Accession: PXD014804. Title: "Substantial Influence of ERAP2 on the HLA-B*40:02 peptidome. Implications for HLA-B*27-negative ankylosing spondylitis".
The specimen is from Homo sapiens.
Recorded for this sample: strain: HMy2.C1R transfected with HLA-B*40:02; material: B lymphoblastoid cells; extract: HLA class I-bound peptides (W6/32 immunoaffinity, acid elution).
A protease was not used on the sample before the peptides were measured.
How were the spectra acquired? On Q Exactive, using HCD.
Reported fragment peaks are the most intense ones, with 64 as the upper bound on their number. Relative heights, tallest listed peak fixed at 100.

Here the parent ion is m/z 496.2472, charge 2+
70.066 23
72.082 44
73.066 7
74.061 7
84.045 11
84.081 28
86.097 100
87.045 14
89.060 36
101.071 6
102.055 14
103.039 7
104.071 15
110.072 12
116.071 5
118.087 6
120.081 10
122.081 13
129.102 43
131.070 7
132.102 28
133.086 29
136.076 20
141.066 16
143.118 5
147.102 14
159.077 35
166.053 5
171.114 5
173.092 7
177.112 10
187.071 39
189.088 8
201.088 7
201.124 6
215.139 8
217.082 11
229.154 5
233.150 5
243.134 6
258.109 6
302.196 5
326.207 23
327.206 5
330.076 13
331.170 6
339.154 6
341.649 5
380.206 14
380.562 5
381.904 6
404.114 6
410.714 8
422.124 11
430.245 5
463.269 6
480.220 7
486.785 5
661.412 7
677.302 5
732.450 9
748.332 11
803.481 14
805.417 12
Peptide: GEDQVHPPL (confidence 99%)
Mods: none; Calculated mass: 990.4771 Da; Precursor mass error: +2.8 ppm; Cleavages seen: 5 of 8; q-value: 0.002; Taxon: Homo sapiens; Observed mass: 990.480 Da; Residues whose order the peaks leave open: G1-E2, D3-V5
Peak labels: immonium L/I at 86.097 | immonium V at 72.082 | b2+ at 187.071 | a2+ at 159.077 | y1+ at 132.102 | immonium P at 70.066 | y3+ at 326.207 | immonium E at 102.055 | immonium H at 110.072 | y7+ at 805.417 | immonium E-H2O at 84.045 | int. DQVH at 480.220 | y4+ at 463.269 | immonium Q at 101.071 | y2+ at 229.154